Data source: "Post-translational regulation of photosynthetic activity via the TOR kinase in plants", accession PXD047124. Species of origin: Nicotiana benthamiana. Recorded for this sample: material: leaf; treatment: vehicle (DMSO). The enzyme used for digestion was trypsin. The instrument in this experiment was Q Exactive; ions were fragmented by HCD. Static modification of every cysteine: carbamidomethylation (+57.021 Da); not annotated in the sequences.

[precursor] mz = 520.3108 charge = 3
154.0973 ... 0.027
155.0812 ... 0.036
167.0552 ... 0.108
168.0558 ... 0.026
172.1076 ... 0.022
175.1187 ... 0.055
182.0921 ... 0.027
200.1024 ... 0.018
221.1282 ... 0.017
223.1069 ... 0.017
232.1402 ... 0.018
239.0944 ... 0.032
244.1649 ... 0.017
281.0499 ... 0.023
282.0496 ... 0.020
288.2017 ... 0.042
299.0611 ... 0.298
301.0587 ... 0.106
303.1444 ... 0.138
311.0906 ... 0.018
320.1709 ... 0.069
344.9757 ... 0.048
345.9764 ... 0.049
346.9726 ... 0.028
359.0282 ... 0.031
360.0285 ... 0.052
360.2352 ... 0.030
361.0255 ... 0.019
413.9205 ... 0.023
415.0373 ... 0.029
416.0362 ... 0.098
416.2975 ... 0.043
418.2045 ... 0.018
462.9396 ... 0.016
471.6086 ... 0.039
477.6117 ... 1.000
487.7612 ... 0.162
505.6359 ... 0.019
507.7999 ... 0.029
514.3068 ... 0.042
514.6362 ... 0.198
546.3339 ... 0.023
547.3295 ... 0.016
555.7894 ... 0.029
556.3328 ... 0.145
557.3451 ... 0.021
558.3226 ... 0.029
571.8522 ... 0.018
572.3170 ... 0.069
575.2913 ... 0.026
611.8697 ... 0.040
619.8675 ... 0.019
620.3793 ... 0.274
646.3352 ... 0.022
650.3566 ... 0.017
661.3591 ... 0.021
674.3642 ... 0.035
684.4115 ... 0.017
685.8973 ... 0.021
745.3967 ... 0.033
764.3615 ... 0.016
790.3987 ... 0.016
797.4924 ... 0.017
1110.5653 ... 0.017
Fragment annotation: 416.2975: y3 +IRK, 571.8522: y10++, 620.3793: y11++ +P, 413.9205: y11+++, 320.1709: b2 +YR, 575.2913: b5 +PGT, 674.3642: b6 +V, 745.3967: b7 +A, 507.7999: b9++ +LR, 572.3170: b10++ +E, 684.4115: y5-NH3, 797.4924: y6-NH3, 611.8697: y11-NH3++, 303.1444: b2-NH3, 514.3068: parent-H2O+++, 514.6362: parent-NH3+++
Top candidate: YRPGTVALREIRK (almost certain)
Monoisotopic mass: 1557.9103 Da | Intensity explained: 26% | Bond coverage: 7 of 12 | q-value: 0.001 | Precursor neutral mass: 1557.911 Da